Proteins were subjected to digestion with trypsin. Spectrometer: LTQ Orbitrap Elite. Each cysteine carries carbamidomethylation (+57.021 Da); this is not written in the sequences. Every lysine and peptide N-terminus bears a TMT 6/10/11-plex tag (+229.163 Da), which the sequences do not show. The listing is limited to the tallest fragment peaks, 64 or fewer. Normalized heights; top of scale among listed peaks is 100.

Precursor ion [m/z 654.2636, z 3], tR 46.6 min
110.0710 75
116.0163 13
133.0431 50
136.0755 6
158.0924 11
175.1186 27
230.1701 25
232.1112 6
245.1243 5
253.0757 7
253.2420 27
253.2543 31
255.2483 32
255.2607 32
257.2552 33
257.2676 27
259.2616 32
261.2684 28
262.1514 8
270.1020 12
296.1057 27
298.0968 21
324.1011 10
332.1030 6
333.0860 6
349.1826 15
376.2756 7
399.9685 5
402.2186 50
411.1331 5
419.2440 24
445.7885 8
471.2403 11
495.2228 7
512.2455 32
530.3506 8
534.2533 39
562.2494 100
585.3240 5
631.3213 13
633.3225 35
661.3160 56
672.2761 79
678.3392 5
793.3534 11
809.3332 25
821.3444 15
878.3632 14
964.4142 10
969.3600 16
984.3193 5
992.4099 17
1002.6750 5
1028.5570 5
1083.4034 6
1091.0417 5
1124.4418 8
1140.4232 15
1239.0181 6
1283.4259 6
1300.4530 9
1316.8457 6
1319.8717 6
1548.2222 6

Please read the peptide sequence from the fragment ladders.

Neutral mass 1959.769 Da (precursor m/z 654.2636, 3+).

The y ions, taken from the C-terminus, build up from water plus a proton (19.018):
y1 175.1186: +156.1008 = R
y2 262.1514: +87.0328 = S
y3 349.1826: +87.0312 = S
y4 512.2455: +163.0629 = Y
y5 672.2761: +160.0306 = C(+57.02)
y6 809.3332: +137.0571 = H
y7 969.3600: +160.0268 = C(+57.02)
y8 1083.4034: +114.0434 = N
y9 1140.4232: +57.0198 = G
y10 1300.4530: +160.0298 = C(+57.02)
Beyond the last y ion, up to the whole peptide (MH+): 660.32 = an unassigned stretch

Starting from a proton (1.007), the b series reads from the N-terminus:
b2 402.2186: +401.2113 = a gap, perhaps D + G, after taking off the terminal +229.16
b3 562.2494: +160.0308 = C(+57.02)
b4 661.3160: +99.0666 = V
b5 821.3444: +160.0284 = C(+57.02)
b6 878.3632: +57.0188 = G
b7 992.4099: +114.0467 = N

Combined: <gap 401.2113>CVCGNCHCYSSR. These steps give only the mass of each gap.

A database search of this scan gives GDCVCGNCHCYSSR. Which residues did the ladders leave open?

[TMT6plex]-GD weighs 401.211, for the gap of 401.2113.
Peptide mass: 1959.765 Da (calculated).

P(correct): 99%
Ions assigned: 110.0710 is H immonium | 133.0431 is C(cam) immonium | 136.0755 is Y immonium | 158.0924 is y(1)-NH3 | 175.1186 is y(1) | 230.1701 is tag ion | 245.1243 is y(2)-NH3 | 262.1514 is y(2) | 270.1020 is int CH-CO | 296.1057 is int CY-CO | 298.0968 is int CH | 324.1011 is int CY | 332.1030 is int CGN | 349.1826 is y(3) | 402.2186 is b(2) | 411.1331 is int CYS | 495.2228 is y(4)-NH3 | 512.2455 is y(4) | 534.2533 is a(3) | 562.2494 is b(3) | 633.3225 is a(4) | 661.3160 is b(4) | 672.2761 is y(5) | 793.3534 is a(5) | 809.3332 is y(6) | 821.3444 is b(5) | 878.3632 is b(6) | 964.4142 is a(7) | 969.3600 is y(7) | 992.4099 is b(7) | 1083.4034 is y(8) | 1140.4232 is y(9) | 1283.4259 is y(10)-NH3 | 1300.4530 is y(10)